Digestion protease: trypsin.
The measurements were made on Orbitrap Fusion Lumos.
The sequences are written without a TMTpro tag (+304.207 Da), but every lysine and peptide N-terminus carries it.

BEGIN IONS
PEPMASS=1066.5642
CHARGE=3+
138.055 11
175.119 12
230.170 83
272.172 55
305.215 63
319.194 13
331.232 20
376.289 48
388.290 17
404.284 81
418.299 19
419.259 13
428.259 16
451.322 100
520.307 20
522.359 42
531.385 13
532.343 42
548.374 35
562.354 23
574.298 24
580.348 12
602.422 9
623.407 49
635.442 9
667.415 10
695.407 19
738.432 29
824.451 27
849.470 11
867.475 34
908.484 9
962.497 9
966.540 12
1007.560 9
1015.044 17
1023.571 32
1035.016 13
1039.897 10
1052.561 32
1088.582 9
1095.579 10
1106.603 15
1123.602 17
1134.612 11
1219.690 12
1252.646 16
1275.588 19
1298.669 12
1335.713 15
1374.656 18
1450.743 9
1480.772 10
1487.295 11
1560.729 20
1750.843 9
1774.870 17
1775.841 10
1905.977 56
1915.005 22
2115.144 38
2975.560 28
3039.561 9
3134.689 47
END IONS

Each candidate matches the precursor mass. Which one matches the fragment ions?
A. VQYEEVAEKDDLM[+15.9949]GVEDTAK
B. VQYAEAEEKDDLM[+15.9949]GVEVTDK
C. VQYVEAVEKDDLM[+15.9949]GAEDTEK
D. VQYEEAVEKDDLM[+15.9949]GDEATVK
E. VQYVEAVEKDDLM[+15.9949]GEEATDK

The answer is A.

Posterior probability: 99%
Peak identities: 305.22: tag ion; 376.29: a1; 404.28: b1; 451.32: y1; 522.36: y2; 532.34: b2; 562.35: EK internal; 623.41: y3; 667.42: a3; 695.41: b3; 738.43: y4; 824.45: b4; 849.47: y5-H2O; 867.48: y5; 966.54: y6; 1023.57: y7; 1052.56: b6; 1106.60: y8-CH4SO; 1123.60: b7; 1219.69: y9-CH4SO; 1252.65: b8; 1915.01: b11